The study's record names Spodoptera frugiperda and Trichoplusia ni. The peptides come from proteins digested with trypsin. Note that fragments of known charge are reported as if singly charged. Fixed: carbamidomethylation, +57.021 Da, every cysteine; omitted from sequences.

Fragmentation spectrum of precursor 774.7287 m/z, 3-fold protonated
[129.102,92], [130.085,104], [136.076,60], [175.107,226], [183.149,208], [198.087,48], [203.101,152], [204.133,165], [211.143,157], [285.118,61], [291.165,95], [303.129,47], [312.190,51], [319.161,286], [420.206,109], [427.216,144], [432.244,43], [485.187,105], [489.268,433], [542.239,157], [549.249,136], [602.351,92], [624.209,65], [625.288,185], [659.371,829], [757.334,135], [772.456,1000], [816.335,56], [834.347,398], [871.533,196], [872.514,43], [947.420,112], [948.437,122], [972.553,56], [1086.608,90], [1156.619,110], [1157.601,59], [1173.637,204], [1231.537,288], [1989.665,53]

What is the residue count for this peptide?
Its length is 22 residues.

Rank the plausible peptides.
1. TTPITDDYEISNTVLGLGIN[Deamidated]GK - high, 99%

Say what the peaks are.
204.133: y2
319.161: y3
432.244: y4
489.268: y5
602.351: y6
659.371: y7
772.456: y8
871.533: y9
972.553: y10
1086.608: y11
1173.637: y12
203.101: b2
129.102: y1-H2O
130.085: y1-NH3
1156.619: y12-NH3
175.107: a2
183.149: PI-CO internal
211.143: PI internal
285.118: SNT-H2O internal
303.129: SNT internal
312.190: TPI internal
427.216: PITD internal
136.076: Imm-Y

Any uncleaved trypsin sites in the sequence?
No missed sites.

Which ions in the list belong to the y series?
y2, y3, y4, y5, y6, y7, y8, y9, y10, y11 and y12.

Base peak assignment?
The signal at m/z 772.456 is annotated y8: the last 8 residues (LGLGINGK), charge 1+.

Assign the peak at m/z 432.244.
The ion at m/z 432.244 is y4, corresponding to the last 4 residues (INGK), charge 1+.